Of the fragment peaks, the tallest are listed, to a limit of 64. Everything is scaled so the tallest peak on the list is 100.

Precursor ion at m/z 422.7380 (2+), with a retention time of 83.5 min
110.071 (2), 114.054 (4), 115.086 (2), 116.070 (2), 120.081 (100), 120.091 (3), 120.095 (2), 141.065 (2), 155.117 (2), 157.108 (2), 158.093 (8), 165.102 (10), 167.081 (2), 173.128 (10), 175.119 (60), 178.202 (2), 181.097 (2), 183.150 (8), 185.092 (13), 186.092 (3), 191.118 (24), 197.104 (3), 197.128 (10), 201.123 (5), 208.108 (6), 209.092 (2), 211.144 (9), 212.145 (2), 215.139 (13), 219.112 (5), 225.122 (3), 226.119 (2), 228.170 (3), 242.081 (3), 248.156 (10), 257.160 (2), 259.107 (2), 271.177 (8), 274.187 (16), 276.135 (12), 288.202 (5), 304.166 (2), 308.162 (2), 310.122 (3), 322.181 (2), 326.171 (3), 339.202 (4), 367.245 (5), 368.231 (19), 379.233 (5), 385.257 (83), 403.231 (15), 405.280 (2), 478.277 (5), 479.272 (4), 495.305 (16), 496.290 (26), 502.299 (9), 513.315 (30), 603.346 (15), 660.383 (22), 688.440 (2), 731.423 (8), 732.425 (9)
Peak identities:
y1 +R: 175.119
y2 +L: 288.202
y3 +P: 385.257
y4 +Q: 513.315
y4++: 257.160
y5 +F: 660.383
y6 +A: 731.423
b1 +[+42.0106]-A: 114.054
b2 +A: 185.092
y1-H2O: 157.108
y1-NH3: 158.093
y2-NH3: 271.177
y3-H2O: 367.245
y3-NH3: 368.231
y4-H2O: 495.305
y4-NH3: 496.290
y5-NH3++: 322.181
b2-H2O: 167.081
a3: 304.166
PL-CO internal: 183.150
AF-CO internal: 191.118
PL internal: 211.144
AF internal: 219.112
QP internal: 226.119
FQ internal: 276.135
QPL internal: 339.202
immonium F: 120.081
Shortlist:
1) [+42.0106]-AAFQPLR, 99%
Mods: acetylation on the N-terminus; Elemental formula: C39H61N11O10; Monoisotopic mass: 843.4603 Da; Mass error: +1.4 ppm; Explained intensity: 71%; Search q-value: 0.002; Protein: A kinase anchor protein 11 (Akap11, E9Q777); Position in protein: 2-8

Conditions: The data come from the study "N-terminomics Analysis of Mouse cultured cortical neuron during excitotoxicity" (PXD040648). The material is from Mus musculus. Experimental condition: strain: C57BL/6; material: primary cortical neurons (embryonic, 7 days in vitro); medium: neurobasal medium with B27; extract: N-terminal peptide enrichment (TAILS); fraction: fraction 1. Digestion of the proteins employed trypsin. MS/MS on LTQ Orbitrap, fragmentation by HCD.